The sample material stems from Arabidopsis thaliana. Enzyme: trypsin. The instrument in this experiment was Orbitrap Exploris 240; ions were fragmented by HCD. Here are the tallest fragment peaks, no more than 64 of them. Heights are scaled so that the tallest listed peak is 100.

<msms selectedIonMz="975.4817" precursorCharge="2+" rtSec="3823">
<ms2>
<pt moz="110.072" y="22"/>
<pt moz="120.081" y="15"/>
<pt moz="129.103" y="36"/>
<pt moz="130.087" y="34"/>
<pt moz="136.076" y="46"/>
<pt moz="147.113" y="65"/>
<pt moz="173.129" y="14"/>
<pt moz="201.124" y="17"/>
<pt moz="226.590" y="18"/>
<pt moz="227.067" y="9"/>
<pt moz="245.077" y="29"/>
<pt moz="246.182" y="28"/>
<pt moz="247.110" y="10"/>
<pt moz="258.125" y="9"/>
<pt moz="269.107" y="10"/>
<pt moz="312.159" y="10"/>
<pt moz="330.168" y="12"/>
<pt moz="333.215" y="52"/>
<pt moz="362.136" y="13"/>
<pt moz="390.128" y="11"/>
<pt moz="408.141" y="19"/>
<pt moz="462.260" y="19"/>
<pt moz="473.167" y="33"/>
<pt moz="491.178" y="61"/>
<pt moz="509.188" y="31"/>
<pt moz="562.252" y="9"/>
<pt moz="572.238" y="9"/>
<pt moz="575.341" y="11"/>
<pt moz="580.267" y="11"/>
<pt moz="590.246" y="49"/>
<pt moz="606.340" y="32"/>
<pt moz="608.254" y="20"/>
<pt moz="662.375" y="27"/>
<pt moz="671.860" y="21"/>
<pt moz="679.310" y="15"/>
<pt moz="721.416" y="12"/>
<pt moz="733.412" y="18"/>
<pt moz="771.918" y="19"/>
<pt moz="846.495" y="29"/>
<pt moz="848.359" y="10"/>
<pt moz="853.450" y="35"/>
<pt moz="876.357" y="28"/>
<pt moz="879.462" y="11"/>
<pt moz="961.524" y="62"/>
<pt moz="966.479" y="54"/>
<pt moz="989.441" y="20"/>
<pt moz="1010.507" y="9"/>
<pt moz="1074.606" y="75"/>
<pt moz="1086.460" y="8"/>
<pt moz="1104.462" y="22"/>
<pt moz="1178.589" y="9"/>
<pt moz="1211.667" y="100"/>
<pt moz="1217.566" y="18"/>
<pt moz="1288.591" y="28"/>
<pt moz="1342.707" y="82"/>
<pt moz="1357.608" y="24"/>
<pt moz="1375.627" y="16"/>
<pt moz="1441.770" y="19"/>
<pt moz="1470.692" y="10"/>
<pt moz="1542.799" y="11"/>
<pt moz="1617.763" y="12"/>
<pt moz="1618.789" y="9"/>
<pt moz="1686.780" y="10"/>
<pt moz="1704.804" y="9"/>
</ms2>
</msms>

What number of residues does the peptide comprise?
The peptide has 17 residues.

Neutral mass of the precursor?
1948.949 Da, where the mass equals 2 times (m/z − 1.00728).

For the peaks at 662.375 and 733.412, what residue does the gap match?
Gap of 71.037 observed, consistent with residue mass 71.037 for alanine (A).

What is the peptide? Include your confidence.
EDYTVMHLDLASLESVK
Confidence: 99%

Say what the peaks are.
imm. H at 110.072; y1-H2O at 129.103; y1-NH3 at 130.087; imm. Y at 136.076; y1 at 147.113; int TV-CO at 173.129; int TV at 201.124; b2-H2O at 227.067; b2 at 245.077; y2 at 246.182; int MH at 269.107; int SLE-H2O at 312.159; int SLE at 330.168; y3 at 333.215; b3-H2O at 390.128; b3 at 408.141; y4 at 462.260; b4-H2O at 491.178; b4 at 509.188; y5 at 575.341; a5 at 580.267; b5-H2O at 590.246; y11 2+ at 606.340; b5 at 608.254; y6 at 662.375; y12 2+ at 671.860; b12-H2O 2+ at 679.310; y7 at 733.412; y14 2+ at 771.918; y8 at 846.495; a7 at 848.359; y15 2+ at 853.450; b7 at 876.357; y9 at 961.524; p-H2O 2+ at 966.479; b8 at 989.441; y10 at 1074.606; b9-H2O at 1086.460; b9 at 1104.462; y11 at 1211.667; b10 at 1217.566; b11 at 1288.591; y12 at 1342.707; b12-H2O at 1357.608; b12 at 1375.627; y13 at 1441.770; b13-H2O at 1470.692; b14 at 1617.763; b15-H2O at 1686.780; b15 at 1704.804

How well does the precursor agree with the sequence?
The error is +1.9 ppm relative to the theoretical m/z of 975.4799.

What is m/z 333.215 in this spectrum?
Assignment for m/z 333.215: y3, i.e. the last 3 residues (SVK), charge 1+.

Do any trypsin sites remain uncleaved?
Missed sites: 0.

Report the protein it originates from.
Protochlorophyllide reductase C, chloroplastic (PORC, O48741), residues 139 to 155; the same sequence is also encoded elsewhere (other genes: 1).